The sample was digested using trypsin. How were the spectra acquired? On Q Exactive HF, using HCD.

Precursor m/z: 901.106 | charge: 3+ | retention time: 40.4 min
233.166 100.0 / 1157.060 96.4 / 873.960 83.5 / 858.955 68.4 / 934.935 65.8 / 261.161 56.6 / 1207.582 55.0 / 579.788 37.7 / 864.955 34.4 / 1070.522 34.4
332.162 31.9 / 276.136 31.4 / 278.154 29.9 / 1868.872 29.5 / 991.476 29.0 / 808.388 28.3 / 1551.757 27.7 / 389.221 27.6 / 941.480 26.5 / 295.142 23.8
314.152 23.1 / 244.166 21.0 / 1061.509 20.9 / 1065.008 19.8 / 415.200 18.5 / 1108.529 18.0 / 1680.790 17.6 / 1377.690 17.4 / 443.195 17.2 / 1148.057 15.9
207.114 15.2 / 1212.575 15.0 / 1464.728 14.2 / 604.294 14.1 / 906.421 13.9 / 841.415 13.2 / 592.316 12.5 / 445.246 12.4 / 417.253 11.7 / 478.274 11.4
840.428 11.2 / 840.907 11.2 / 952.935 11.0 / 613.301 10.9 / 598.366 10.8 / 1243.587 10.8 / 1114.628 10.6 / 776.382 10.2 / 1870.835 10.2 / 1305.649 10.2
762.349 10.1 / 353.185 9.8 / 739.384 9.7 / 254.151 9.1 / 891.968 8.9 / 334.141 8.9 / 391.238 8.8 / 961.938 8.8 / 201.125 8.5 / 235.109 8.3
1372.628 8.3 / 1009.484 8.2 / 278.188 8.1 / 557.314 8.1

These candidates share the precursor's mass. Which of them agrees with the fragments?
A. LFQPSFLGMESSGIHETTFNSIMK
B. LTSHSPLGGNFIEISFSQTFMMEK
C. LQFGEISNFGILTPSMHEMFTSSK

Option: A; peptide: LFQPSFLGMESSGIHETTFNSIMK. b and y ions matched in the spectrum: 26 for A, 1 for B and 3 for C.

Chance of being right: 99%
Annotated peaks:
278.154 y2 +MK
391.238 y3 +I
478.274 y4 +S
592.316 y5 +N
739.384 y6 +F
840.428 y7 +T
941.480 y8 +T
1070.522 y9 +E
1207.582 y10 +H
604.294 y10++
1377.690 y12 +GI
1464.728 y13 +S
1551.757 y14 +S
776.382 y14++
1680.790 y15 +E
840.907 y15++
906.421 y16++ +M
1868.872 y17 +G
934.935 y17++
991.476 y18++ +L
1065.008 y19++ +F
1108.529 y20++ +S
1157.060 y21++ +P
261.161 b2 +LF
389.221 b3 +Q
1212.575 b22++
1148.057 y21-H2O++
233.166 a2
201.125 internal SI
207.114 internal SF-CO
235.109 internal SF
276.136 internal FQ
314.152 internal PSF-H2O
332.162 internal PSF
445.246 internal PSFL
841.415 y15++ isotope